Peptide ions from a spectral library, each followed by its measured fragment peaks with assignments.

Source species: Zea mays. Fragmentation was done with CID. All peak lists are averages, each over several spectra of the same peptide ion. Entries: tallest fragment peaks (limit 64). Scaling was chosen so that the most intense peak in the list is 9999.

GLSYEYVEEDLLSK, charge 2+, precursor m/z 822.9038
833.41 [9999] y7 | 932.48 [9066] y8 | 1095.54 [8954] y9 | 825.46 [5346]
1224.59 [3859] y10 | 961.52 [3796] | 848.45 [3640] | 704.37 [3452] y6
550.24 [3437] b5 | 1032.56 [3086] | 380.14 [2890] internal SYE | 719.40 [2863]
814.39 [2851] prec-18^2+i | 838.54 [2759] | 626.39 [2607] | 967.58 [2395]
632.37 [2346] | 694.32 [2337] y11^2 | 813.89 [2323] prec-18^2 | 385.25 [2159]
532.23 [2108] b5-18 | 725.45 [2103] | 522.24 [1959] a5 | 513.31 [1905]
713.31 [1877] b6 | 685.31 [1874] a6 | 451.17 [1738] | 695.29 [1667] b6-18
1038.62 [1655] | 437.16 [1636] | 258.14 [1542] b3 | 575.33 [1542] y5
1014.99 [1534] | 738.34 [1528] y12^2+i | 812.37 [1488] b7 | 728.84 [1424] y12-18^2
504.23 [1404] | 890.42 [1383] | 375.19 [1382] | 421.20 [1350] b4
403.19 [1344] b4-18 | 737.84 [1324] y12^2 | 223.10 [1260] | 642.27 [1246]
824.87 [1184] | 543.19 [1130] internal SYEY | 582.21 [1129] | 393.20 [1113] a4
1387.64 [1096] y11 | 667.30 [944] | 460.31 [852] y4 | 816.41 [791]
667.26 [675] | 1007.47 [664] | 887.42 [614] | 1474.66 [612] y12
784.38 [611] a7
Reliability: 99%

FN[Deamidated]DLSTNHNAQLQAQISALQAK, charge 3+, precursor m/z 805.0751
617.35 [9999] y6 | 929.53 [9179] y9 | 858.49 [7050] y8 | 730.44 [6679] y7
842.38 [5844] b15^2 | 622.26 [4965] b11^2 | 743.33 [3955] b13^2+i | 679.31 [3684] b12^2+i
778.35 [3674] b14^2 | 378.12 [3598] b3 | 530.32 [3318] y5 | 806.70 [3293]
799.39 [3247] prec-17^3 | 961.99 [3200] y18^2 | 742.83 [3132] b13^2 | 670.28 [2883] b12-17^2
678.80 [2807] b12^2 | 687.32 [2632] | 586.34 [2605] | 1058.59 [2510] y10+i
1243.52 [2413] b11 | 1115.46 [2381] b10 | 1057.59 [2311] y10 | 899.42 [2285]
734.32 [2113] b13-17^2 | 608.26 [2112] | 613.75 [1909] b11-17^2 | 346.20 [1310] y3
1076.05 [1280] y20^2 | 729.33 [1202] | 728.84 [1044] | 942.42 [949] b17^2
982.43 [674]
Reliability: 99%